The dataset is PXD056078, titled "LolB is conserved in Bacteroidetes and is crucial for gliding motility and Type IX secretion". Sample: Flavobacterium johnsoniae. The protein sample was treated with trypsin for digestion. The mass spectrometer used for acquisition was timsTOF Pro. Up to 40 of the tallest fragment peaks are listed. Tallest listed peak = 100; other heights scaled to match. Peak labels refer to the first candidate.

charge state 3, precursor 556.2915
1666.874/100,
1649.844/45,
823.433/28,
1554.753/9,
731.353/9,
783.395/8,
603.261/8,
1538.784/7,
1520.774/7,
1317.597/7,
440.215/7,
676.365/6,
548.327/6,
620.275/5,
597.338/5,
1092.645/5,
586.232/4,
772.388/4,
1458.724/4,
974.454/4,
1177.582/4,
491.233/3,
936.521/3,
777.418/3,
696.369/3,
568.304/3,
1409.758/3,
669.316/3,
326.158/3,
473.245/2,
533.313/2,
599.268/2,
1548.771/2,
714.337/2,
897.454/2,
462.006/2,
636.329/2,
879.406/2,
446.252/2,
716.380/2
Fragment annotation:
b(5)-NH3 586.232
y(9)^2 597.338
b(5) 603.261
y(5) 676.365
y(11)-H2O^2 696.369
b(6)-NH3 714.337
b(6) 731.353
y(6) 823.433
y(7) 936.521
y(11) 1409.758
b(12) 1520.774
y(12) 1538.784
precursor 1666.874
Candidate: KESEEKIFETLWK - 0.99
Chemical formula: C77H119N17O24 | Mass error: -5.2 ppm | Explained intensity: 56% | Backbone bonds with an ion: 8 of 12 | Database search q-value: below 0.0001 | Taxon: Flavobacterium johnsoniae | Residues whose order the peaks leave open: S3-E4, E9-W12